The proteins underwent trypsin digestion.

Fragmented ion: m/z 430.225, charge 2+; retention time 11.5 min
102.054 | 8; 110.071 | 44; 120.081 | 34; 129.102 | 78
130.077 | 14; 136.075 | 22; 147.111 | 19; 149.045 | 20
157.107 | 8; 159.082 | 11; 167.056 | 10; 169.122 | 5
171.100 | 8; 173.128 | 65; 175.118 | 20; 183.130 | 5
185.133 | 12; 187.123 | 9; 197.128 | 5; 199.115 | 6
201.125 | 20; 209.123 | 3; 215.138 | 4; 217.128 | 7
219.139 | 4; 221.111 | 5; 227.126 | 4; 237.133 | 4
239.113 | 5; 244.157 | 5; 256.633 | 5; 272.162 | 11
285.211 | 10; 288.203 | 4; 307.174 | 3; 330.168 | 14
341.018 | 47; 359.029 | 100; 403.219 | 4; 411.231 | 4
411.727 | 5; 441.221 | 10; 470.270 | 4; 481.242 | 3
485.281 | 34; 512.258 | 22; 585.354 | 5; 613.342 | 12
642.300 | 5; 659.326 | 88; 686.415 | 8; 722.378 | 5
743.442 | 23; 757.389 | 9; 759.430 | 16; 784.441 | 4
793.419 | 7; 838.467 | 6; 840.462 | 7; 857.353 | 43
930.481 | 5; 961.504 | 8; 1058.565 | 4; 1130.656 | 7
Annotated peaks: [(175.118, "y1"), (441.221, "y3"), (512.258, "y4"), (256.633, "y4++"), (659.326, "y5"), (330.168, "y5++"), (201.125, "b2"), (157.107, "y1-H2O"), (642.300, "y5-NH3"), (173.128, "a2"), (102.054, "E immonium"), (110.071, "H immonium"), (120.081, "F immonium")]
Peptide matches:
- TVFAHER (prob. 90%)
Modified residues: none; Calculated mass: 858.4348 Da; Explained intensity: 34%; Bond coverage: 4 of 6; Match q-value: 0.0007; Stretches of unproven order: T1-V2, H5-E6